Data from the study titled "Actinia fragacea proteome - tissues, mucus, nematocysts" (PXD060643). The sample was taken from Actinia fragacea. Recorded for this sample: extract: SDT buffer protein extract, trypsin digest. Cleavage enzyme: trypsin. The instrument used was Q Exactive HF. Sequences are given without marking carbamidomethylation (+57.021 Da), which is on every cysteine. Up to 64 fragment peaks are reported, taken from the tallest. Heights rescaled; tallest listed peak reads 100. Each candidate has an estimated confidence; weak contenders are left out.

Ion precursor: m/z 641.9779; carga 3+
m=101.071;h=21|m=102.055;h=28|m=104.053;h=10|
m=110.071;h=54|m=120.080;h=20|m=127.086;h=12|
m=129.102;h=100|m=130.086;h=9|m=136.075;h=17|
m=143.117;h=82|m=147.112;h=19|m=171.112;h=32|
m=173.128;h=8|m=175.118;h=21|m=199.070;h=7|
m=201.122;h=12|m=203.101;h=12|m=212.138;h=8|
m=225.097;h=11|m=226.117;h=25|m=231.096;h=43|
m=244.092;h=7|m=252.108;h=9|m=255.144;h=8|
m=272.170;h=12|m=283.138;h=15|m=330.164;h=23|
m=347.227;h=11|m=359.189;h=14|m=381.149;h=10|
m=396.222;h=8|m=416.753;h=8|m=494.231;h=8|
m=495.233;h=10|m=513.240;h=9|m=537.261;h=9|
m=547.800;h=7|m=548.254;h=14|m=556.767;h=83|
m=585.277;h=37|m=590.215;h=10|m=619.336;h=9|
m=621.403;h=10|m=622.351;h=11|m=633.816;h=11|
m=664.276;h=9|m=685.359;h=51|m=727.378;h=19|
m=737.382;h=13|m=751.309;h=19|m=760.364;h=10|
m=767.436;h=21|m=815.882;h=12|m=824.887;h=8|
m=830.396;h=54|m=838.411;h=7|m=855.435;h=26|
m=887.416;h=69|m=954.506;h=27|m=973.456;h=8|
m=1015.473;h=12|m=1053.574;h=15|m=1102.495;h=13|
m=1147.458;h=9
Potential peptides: {"KGPEEFAVDEHPRPQST": "60%"}
Peak assignments:
m=101.071;h=21 <immonium Q>|m=102.055;h=28 <y1-H2O+>|m=104.053;h=10 <unknown>|
m=110.071;h=54 <immonium H>|m=120.080;h=20 <immonium F>|m=127.086;h=12 <unknown>|
m=129.102;h=100 <unknown>|m=130.086;h=9 <unknown>|m=136.075;h=17 <unknown>|
m=143.117;h=82 <unknown>|m=147.112;h=19 <unknown>|m=171.112;h=32 <unknown>|
m=173.128;h=8 <unknown>|m=175.118;h=21 <unknown>|m=199.070;h=7 <unknown>|
m=201.122;h=12 <unknown>|m=203.101;h=12 <unknown>|m=212.138;h=8 <unknown>|
m=225.097;h=11 <unknown>|m=226.117;h=25 <unknown>|m=231.096;h=43 <unknown>|
m=244.092;h=7 <unknown>|m=252.108;h=9 <unknown>|m=255.144;h=8 <unknown>|
m=272.170;h=12 <unknown>|m=283.138;h=15 <unknown>|m=330.164;h=23 <unknown>|
m=347.227;h=11 <unknown>|m=359.189;h=14 <unknown>|m=381.149;h=10 <unknown>|
m=396.222;h=8 <unknown>|m=416.753;h=8 <unknown>|m=494.231;h=8 <unknown>|
m=495.233;h=10 <unknown>|m=513.240;h=9 <unknown>|m=537.261;h=9 <unknown>|
m=547.800;h=7 <unknown>|m=548.254;h=14 <unknown>|m=556.767;h=83 <unknown>|
m=585.277;h=37 <unknown>|m=590.215;h=10 <unknown>|m=619.336;h=9 <unknown>|
m=621.403;h=10 <unknown>|m=622.351;h=11 <unknown>|m=633.816;h=11 <unknown>|
m=664.276;h=9 <unknown>|m=685.359;h=51 <y6+>|m=727.378;h=19 <unknown>|
m=737.382;h=13 <unknown>|m=751.309;h=19 <unknown>|m=760.364;h=10 <unknown>|
m=767.436;h=21 <unknown>|m=815.882;h=12 <unknown>|m=824.887;h=8 <unknown>|
m=830.396;h=54 <unknown>|m=838.411;h=7 <unknown>|m=855.435;h=26 <unknown>|
m=887.416;h=69 <unknown>|m=954.506;h=27 <unknown>|m=973.456;h=8 <b9+>|
m=1015.473;h=12 <unknown>|m=1053.574;h=15 <unknown>|m=1102.495;h=13 <b10+>|
m=1147.458;h=9 <unknown>